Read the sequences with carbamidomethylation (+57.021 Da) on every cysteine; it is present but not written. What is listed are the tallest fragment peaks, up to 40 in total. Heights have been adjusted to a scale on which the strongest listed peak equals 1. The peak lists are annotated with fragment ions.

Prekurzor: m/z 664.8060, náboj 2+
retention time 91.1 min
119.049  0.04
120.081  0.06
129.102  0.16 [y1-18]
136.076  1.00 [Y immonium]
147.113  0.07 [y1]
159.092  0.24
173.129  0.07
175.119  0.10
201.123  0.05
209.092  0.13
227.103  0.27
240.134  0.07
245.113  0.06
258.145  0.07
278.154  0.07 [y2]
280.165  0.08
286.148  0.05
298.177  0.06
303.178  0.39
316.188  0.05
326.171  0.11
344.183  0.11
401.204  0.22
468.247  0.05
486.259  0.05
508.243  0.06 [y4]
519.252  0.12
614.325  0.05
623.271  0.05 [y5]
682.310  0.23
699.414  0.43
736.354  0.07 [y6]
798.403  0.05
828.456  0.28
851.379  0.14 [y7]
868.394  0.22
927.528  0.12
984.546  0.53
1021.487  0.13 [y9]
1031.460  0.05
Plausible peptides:
  SGYGLDLN[Deamidated]TEMK (98%)
Modifications: deamidation on N8
Theoretical neutral mass: 1327.5966 Da
Error: +0.6 ppm
Share of listed intensity explained: 28%
Cleavages seen: 7 of 11
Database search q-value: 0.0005
Protein match: Probable imidazolonepropionase (DPMN_004275, A0A9D4MRG9)
Position in protein: 162-173
Precursor neutral mass: 1327.597 Da

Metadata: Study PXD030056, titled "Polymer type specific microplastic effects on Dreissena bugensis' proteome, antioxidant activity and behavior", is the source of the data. Taxon: Dreissena rostriformis bugensis. Quagga mussels (Dreissena bugensis) were exposed for nine days to microplastic particles of polyamide, polyethylene terephthalate, polystyrene or polylactic acid, or to ground mussel shell as a natural particle control. Behaviour, antioxidant enzyme activity and the digestive gland proteome were compared between exposure groups. Recorded for this sample: material: digestive gland. The protease here was trypsin. The instrument was Q Exactive HF-X.